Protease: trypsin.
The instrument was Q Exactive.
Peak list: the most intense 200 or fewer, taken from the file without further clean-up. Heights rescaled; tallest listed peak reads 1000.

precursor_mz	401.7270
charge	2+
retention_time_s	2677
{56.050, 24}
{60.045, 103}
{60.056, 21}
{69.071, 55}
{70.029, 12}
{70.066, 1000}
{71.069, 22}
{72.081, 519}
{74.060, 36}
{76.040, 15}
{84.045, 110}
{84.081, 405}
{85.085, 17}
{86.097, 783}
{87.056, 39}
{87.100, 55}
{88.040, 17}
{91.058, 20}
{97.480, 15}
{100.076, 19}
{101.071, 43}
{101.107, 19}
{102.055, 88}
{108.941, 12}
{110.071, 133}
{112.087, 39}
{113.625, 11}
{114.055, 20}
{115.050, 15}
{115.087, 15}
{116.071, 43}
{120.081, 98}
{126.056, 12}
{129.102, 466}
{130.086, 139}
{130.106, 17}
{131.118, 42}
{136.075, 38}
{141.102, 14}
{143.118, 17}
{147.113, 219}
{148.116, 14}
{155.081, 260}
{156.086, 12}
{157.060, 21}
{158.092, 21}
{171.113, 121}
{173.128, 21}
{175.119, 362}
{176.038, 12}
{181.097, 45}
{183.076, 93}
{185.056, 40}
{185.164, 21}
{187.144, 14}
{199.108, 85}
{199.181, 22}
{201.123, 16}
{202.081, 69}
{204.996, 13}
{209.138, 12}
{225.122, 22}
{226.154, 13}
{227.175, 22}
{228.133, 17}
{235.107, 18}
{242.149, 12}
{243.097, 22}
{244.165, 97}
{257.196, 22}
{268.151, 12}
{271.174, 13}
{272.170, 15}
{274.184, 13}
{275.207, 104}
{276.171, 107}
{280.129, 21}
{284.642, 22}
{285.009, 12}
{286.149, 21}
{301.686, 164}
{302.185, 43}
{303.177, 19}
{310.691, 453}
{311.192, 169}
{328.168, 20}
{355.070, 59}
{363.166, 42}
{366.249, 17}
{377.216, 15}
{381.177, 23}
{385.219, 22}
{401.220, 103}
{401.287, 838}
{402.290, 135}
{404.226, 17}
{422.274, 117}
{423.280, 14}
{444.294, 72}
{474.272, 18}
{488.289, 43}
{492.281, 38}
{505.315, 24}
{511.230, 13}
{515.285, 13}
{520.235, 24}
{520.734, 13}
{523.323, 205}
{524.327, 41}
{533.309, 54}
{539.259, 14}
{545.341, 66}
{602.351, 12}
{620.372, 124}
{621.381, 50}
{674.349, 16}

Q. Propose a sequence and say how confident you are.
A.
#1 (pyro)-QAPTFKK (0.99)

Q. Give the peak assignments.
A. 70.066 [P immonium]; 71.069 [P immonium 13C]; 74.060 [T immonium]; 84.045 [a(1)]; 84.081 [K-NH3 immonium]; 85.085 [K-NH3 immonium 13C]; 101.071 [Q immonium]; 101.107 [K immonium]; 120.081 [F immonium]; 129.102 [y(1)-H2O]; 130.086 [y(1)-NH3]; 130.106 [y(1)-H2O 13C]; 147.113 [y(1)]; 148.116 [y(1) 13C]; 155.081 [a(2)]; 156.086 [a(2) 13C]; 183.076 [b(2)]; 257.196 [y(2)-H2O]; 275.207 [y(2)]; 280.129 [b(3)]; 301.686 [y(5)-H2O^2]; 302.185 [y(5)-H2O^2 13C]; 310.691 [y(5)^2]; 311.192 [y(5)^2 13C]; 363.166 [b(4)-H2O]; 377.216 [int(TFK)]; 381.177 [b(4)]; 422.274 [y(3)]; 423.280 [y(3) 13C]; 474.272 [int(PTFK)]; 505.315 [y(4)-H2O]; 523.323 [y(4)]; 524.327 [y(4) 13C]; 620.372 [y(5)]; 621.381 [y(5) 13C]

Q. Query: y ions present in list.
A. y1, y2, y3, y4 and y5.

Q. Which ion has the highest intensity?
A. You are looking at P immonium at m/z 70.066, which corresponds to the immonium ion of proline.

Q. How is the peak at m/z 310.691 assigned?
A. You are looking at y(5)^2 at m/z 310.691, which corresponds to the last 5 residues (PTFKK), charge 2+.